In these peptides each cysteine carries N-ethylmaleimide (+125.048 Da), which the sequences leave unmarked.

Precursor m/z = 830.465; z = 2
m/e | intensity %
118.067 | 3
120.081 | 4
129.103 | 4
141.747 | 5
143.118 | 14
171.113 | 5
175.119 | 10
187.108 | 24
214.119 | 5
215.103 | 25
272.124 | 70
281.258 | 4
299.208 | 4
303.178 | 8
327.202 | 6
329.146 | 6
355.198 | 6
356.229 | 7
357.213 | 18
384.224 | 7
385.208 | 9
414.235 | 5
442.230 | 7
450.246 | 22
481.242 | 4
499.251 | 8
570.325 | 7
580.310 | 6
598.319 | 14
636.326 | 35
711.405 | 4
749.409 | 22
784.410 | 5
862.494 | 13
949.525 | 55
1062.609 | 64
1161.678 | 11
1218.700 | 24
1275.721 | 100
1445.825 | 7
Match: DVGIGGVISLLWFQR
Conf.: very strong
Mods: none; Chemical formula: C78H122N20O20; Explained intensity: 92%; Backbone bonds with an ion: 13 of 14; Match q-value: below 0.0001; Stretches of unproven order: D1-V2
Matched peaks:
immonium F 120.081
internal GI-CO 143.118
internal GI 171.113
y1 175.119
a2 187.108
internal GGV 214.119
b2 215.103
b3 272.124
y2 303.178
internal VGIG 327.202
a4 357.213
b4 385.208
a5 414.235
b5 442.230
y3 450.246
b6-H2O 481.242
b6 499.251
a7 570.325
b7-H2O 580.310
b7 598.319
y4 636.326
b8 711.405
y5 749.409
y6 862.494
y7 949.525
y8 1062.609
y9 1161.678
y10 1218.700
y11 1275.721
y13 1445.825

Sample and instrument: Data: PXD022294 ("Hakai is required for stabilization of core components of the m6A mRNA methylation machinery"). Taxon: Drosophila melanogaster. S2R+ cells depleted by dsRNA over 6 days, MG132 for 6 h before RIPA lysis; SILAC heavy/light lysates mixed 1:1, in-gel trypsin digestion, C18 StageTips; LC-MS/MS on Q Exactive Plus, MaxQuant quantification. Sample details: strain: S2R+; material: cells; genotype: control knockdown (lacZ dsRNA). The proteins were cleaved with trypsin. The measurements used Q Exactive Plus as the mass spectrometer and HCD for fragmentation.